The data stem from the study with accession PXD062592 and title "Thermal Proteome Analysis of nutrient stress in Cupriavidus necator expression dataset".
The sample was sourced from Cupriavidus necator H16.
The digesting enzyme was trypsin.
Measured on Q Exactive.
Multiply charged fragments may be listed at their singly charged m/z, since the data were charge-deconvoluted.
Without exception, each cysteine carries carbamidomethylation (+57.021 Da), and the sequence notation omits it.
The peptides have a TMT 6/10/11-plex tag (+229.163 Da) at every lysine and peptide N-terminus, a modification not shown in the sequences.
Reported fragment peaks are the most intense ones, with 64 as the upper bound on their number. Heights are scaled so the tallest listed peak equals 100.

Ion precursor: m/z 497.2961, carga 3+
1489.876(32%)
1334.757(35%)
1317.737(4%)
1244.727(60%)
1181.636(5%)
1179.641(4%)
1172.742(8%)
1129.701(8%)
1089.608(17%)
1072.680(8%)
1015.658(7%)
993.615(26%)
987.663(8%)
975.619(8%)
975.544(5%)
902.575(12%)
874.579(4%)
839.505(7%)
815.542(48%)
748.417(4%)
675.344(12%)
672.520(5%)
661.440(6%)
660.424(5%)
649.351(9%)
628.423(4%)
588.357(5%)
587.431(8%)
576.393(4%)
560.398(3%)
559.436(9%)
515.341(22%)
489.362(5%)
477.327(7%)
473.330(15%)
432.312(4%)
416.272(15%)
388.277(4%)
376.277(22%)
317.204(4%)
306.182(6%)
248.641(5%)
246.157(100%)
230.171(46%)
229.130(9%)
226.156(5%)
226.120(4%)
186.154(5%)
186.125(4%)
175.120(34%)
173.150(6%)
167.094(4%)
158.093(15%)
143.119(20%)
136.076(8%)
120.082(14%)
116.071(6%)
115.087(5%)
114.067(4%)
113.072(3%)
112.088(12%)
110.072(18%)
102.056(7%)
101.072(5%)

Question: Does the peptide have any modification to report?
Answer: The answer is no.

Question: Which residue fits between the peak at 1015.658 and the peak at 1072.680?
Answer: gap=57.022; residue=glycine (G); residue mass=57.021

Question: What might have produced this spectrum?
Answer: KLDSLGGDAR - secure

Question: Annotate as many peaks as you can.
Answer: 246.157 [y2], 1244.727 [b8], 815.542 [b3], 230.171 [whole tag], 175.120 [y1], 1489.876 [prec], 158.093 [y1-17], 675.344 [y7], 902.575 [b4], 112.088 [Imm-R-17], 559.436 [a1], 229.130 [y2-17], 1129.701 [b7], 987.663 [a5], 1072.680 [b6], 587.431 [b1], 1015.658 [b5], 672.520 [a2], 874.579 [a4]